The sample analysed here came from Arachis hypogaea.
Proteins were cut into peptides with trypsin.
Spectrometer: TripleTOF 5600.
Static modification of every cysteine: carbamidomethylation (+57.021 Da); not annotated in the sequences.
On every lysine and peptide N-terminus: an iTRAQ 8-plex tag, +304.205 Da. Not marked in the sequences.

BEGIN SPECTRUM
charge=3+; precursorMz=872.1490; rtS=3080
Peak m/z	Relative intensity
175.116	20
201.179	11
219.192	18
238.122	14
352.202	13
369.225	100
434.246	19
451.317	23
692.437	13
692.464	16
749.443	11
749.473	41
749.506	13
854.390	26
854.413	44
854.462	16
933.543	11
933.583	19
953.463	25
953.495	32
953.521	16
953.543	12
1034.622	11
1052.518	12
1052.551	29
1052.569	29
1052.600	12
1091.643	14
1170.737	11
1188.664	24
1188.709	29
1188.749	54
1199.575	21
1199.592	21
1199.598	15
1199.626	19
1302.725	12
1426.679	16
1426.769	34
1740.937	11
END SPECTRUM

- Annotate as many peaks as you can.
  175.116 y1 +R
369.225 y3 +PP
692.437 y6 +PLI
749.473 y7 +G
933.583 y9 +AL
1034.622 y10 +T
1091.643 y11 +G
1188.709 y12 +P
854.413 b5
953.495 b6 +V
1052.551 b7 +V
1199.592 b8 +M(ox)
352.202 y3-NH3

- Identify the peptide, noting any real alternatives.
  {"ETGFDVVM(ox)INPGTALGPLIPPR": "high"}

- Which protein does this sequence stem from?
  NAD-dependent epimerase/dehydratase domain-containing protein (Ahy_A01g004331, A0A445EVS5), residues 176 to 197 (shared; other genes: 1).

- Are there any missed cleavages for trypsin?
  Missed cleavages: none.

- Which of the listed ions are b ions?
  b5, b6, b7 and b8.

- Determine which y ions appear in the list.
  y1, y3, y6, y7, y9, y10, y11 and y12.